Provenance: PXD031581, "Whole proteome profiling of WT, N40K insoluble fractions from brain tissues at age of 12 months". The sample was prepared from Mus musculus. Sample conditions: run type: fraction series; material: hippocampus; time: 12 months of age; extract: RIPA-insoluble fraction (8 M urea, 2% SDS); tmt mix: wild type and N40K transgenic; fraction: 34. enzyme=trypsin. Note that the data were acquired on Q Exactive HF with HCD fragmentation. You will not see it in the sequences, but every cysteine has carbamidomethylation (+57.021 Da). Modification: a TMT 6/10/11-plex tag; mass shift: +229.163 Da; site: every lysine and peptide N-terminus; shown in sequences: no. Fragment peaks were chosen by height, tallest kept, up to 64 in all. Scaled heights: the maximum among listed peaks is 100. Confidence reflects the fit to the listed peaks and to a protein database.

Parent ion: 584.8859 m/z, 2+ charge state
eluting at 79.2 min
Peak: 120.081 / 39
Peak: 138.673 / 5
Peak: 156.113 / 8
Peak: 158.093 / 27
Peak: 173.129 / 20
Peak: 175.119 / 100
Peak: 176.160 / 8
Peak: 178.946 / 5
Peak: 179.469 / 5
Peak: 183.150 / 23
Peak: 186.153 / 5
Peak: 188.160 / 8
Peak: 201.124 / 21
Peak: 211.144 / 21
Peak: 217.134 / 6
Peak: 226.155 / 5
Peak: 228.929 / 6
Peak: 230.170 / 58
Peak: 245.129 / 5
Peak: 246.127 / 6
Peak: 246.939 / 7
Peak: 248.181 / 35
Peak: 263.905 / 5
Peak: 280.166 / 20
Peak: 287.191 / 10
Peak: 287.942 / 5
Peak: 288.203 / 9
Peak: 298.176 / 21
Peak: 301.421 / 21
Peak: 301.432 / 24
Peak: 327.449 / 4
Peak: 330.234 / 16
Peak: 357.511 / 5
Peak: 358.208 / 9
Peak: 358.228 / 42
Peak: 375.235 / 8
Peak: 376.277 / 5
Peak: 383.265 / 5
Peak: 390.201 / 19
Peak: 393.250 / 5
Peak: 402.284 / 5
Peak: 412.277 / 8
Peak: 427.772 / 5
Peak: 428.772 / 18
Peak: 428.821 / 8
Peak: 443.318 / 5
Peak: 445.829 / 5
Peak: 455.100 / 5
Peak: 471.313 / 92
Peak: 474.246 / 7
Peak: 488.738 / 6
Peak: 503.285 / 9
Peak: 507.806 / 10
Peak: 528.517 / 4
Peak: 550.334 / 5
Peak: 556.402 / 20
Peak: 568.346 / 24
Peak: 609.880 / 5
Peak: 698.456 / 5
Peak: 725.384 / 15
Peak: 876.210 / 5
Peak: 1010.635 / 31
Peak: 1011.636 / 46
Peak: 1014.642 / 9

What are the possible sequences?
GALLPLSLR, firm

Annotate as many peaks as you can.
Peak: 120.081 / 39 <unassigned>
Peak: 138.673 / 5 <unassigned>
Peak: 156.113 / 8 <unassigned>
Peak: 158.093 / 27 <y1-NH3>
Peak: 173.129 / 20 <unassigned>
Peak: 175.119 / 100 <y1>
Peak: 176.160 / 8 <unassigned>
Peak: 178.946 / 5 <unassigned>
Peak: 179.469 / 5 <unassigned>
Peak: 183.150 / 23 <unassigned>
Peak: 186.153 / 5 <unassigned>
Peak: 188.160 / 8 <unassigned>
Peak: 201.124 / 21 <unassigned>
Peak: 211.144 / 21 <unassigned>
Peak: 217.134 / 6 <unassigned>
Peak: 226.155 / 5 <unassigned>
Peak: 228.929 / 6 <unassigned>
Peak: 230.170 / 58 <intact tag>
Peak: 245.129 / 5 <unassigned>
Peak: 246.127 / 6 <unassigned>
Peak: 246.939 / 7 <unassigned>
Peak: 248.181 / 35 <unassigned>
Peak: 263.905 / 5 <unassigned>
Peak: 280.166 / 20 <internal PLS-H2O>
Peak: 287.191 / 10 <b1>
Peak: 287.942 / 5 <unassigned>
Peak: 288.203 / 9 <y2>
Peak: 298.176 / 21 <internal PLS>
Peak: 301.421 / 21 <unassigned>
Peak: 301.432 / 24 <unassigned>
Peak: 327.449 / 4 <unassigned>
Peak: 330.234 / 16 <a2>
Peak: 357.511 / 5 <unassigned>
Peak: 358.208 / 9 <y3-NH3>
Peak: 358.228 / 42 <b2>
Peak: 375.235 / 8 <y3>
Peak: 376.277 / 5 <unassigned>
Peak: 383.265 / 5 <unassigned>
Peak: 390.201 / 19 <unassigned>
Peak: 393.250 / 5 <unassigned>
Peak: 402.284 / 5 <unassigned>
Peak: 412.277 / 8 <unassigned>
Peak: 427.772 / 5 <unassigned>
Peak: 428.772 / 18 <unassigned>
Peak: 428.821 / 8 <unassigned>
Peak: 443.318 / 5 <a3>
Peak: 445.829 / 5 <unassigned>
Peak: 455.100 / 5 <unassigned>
Peak: 471.313 / 92 <b3>
Peak: 474.246 / 7 <unassigned>
Peak: 488.738 / 6 <unassigned>
Peak: 503.285 / 9 <unassigned>
Peak: 507.806 / 10 <unassigned>
Peak: 528.517 / 4 <unassigned>
Peak: 550.334 / 5 <unassigned>
Peak: 556.402 / 20 <unassigned>
Peak: 568.346 / 24 <y5-NH3>
Peak: 609.880 / 5 <unassigned>
Peak: 698.456 / 5 <y6>
Peak: 725.384 / 15 <unassigned>
Peak: 876.210 / 5 <unassigned>
Peak: 1010.635 / 31 <unassigned>
Peak: 1011.636 / 46 <unassigned>
Peak: 1014.642 / 9 <unassigned>

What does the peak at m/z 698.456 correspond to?
m/z 698.456 = y6; the last 6 residues (LPLSLR), charge 1+.

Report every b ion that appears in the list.
b1, b2 and b3.

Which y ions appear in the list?
y1, y2, y3 and y6.

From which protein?
Exocyst complex component 2 (Exoc2, Q9D4H1), residues 519 to 527.